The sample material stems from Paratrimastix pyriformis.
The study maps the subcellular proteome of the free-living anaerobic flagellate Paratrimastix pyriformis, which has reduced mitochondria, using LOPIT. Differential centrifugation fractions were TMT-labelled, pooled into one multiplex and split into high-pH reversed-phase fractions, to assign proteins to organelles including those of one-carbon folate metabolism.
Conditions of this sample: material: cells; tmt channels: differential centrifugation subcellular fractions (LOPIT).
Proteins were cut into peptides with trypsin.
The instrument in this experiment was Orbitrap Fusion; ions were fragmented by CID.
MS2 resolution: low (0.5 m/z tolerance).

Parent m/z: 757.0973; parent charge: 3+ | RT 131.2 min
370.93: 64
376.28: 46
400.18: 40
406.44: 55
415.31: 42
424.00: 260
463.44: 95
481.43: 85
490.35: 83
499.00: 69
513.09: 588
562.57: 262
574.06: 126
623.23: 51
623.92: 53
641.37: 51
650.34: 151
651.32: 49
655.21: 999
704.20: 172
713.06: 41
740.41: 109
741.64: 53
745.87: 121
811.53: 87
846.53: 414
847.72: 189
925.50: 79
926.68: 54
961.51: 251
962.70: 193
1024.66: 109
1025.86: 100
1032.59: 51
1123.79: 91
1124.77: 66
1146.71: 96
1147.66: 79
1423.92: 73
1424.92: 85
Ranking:
- (+229.16)-LINAVANVVNADPVC(+57.02)NK(+229.16) (prob. 99%)
Modifications: a TMT 6/10/11-plex tag on the N-terminus, carbamidomethylation on C15 and a TMT 6/10/11-plex tag on K17 | Mass error: +1.5 ppm | Share of listed intensity explained: 85% | Cleavages seen: 12 of 16 | From protein: Alpha-1,4 glucan phosphorylase (PAPYR_3115, A0ABQ8UUU0) | Protein positions: 680-696 | Species: Paratrimastix pyriformis
Annotated peaks: 655.21 = b11++, 513.09 = b8++, 846.53 = y5+, 562.57 = b9++, 424.00 = y5++, 961.51 = y6+, 962.70 = y6+ isotope, 847.72 = y5+ isotope, 650.34 = y3+, 574.06 = y8++, 1024.66 = b8+, 740.41 = b5+, 1146.71 = y8+, 463.44 = b7++, 1123.79 = b9+, 811.53 = b6+, 481.43 = y6++, 490.35 = y2+, 1147.66 = y8+ isotope, 925.50 = b7+, 1423.92 = b12+, 1124.77 = b9+ isotope, 370.93 = b5++, 406.44 = b6++, 926.68 = b7+ isotope, 641.37 = b4+, 1032.59 = y7+, 651.32 = y3+ isotope, 376.28 = y1+